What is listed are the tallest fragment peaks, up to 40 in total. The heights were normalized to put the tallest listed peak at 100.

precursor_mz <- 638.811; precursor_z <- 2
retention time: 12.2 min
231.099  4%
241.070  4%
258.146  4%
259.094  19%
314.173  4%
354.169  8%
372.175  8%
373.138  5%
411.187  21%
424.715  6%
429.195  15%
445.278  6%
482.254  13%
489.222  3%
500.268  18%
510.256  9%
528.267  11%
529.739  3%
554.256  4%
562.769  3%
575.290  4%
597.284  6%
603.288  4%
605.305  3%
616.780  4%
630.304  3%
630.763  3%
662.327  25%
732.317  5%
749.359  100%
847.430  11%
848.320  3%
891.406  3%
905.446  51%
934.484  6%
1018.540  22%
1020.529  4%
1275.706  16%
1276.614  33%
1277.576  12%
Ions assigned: 445.278 -> y4 | 605.305 -> y5 | 662.327 -> y6 | 749.359 -> y7 | 424.715 -> y8^2 | 905.446 -> y9 | 1018.540 -> y10 | 259.094 -> b2 | 372.175 -> b3 | 429.195 -> b4 | 528.267 -> b5 | 258.146 -> y2-17 | 354.169 -> b3-18 | 411.187 -> b4-18 | 510.256 -> b5-18 | 597.284 -> b6-18 | 231.099 -> a2 | 500.268 -> a5 | 630.304 -> prec-17^2 | 1276.614 -> prec
Candidates, best first:
* EELGVSGC(cam)GLQK	very strong, 99%
Theoretical neutral mass: 1275.6129 Da; Intensity explained: 77%; Bonds covered: 7 of 11; From protein: Ribosomal RNA small subunit methyltransferase A (rsmA, B2UR67); Residues: 364-375; Organism: Akkermansia muciniphila; Measured neutral mass: 1275.607 Da; Order taken from the database: G9-K12

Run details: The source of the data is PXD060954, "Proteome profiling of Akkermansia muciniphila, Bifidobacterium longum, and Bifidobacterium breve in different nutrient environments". The specimen is from Akkermansia muciniphila ATCC BAA-835. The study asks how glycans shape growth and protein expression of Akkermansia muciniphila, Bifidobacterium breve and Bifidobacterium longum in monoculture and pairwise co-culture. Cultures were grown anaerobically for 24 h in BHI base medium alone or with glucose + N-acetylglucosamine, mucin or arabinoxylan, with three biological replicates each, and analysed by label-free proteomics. Recorded for this sample: strain: ATCC BAA-835; treatment: monoculture; medium: BHI base medium; material: cell pellet; time: 24 h. The enzyme used for digestion was trypsin. Source instrument: timsTOF Pro.